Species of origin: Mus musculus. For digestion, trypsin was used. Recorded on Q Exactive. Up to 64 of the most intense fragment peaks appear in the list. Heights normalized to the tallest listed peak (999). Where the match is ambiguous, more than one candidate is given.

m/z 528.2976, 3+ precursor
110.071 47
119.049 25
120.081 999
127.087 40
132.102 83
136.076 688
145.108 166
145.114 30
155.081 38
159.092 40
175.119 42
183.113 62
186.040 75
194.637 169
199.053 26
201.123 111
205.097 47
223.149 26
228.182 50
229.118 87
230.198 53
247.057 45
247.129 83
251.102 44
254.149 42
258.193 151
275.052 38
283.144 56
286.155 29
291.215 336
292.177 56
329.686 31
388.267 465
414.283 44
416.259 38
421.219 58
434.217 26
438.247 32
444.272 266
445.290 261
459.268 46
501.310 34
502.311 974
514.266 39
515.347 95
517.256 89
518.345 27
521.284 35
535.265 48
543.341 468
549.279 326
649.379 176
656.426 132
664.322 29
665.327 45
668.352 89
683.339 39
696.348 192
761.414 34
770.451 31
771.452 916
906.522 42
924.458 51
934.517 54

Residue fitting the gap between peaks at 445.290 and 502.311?
gap=57.021; residue=glycine (G); residue mass=57.021

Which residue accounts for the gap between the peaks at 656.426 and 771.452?
A gap of 115.026 fits aspartate (D), residue mass 115.027.

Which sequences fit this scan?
{"[+144.1021]-IWVLDYFGGPK[+144.1021]": "confident"}

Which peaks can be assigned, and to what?
y1: 291.215
y2: 388.267
y2++: 194.637
y3: 445.290
y3++: 223.149
y4: 502.311
y5: 649.379
b1: 258.193
b2: 444.272
b3: 543.341
b4: 656.426
b5: 771.452
b6: 934.517
a1: 230.198
a3: 515.347
a6: 906.522
GP-CO internal: 127.087
GP internal: 155.081
LD-CO internal: 201.123
FG internal: 205.097
LD internal: 229.118
WV internal: 286.155
WVLD internal: 514.266
imm F: 120.081
imm Y: 136.076
imm W: 159.092
whole tag: 145.108

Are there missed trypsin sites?
Missed sites: 0.

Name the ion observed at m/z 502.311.
m/z 502.311 is due to y4, that is, the last 4 residues (GGPK), charge 1+.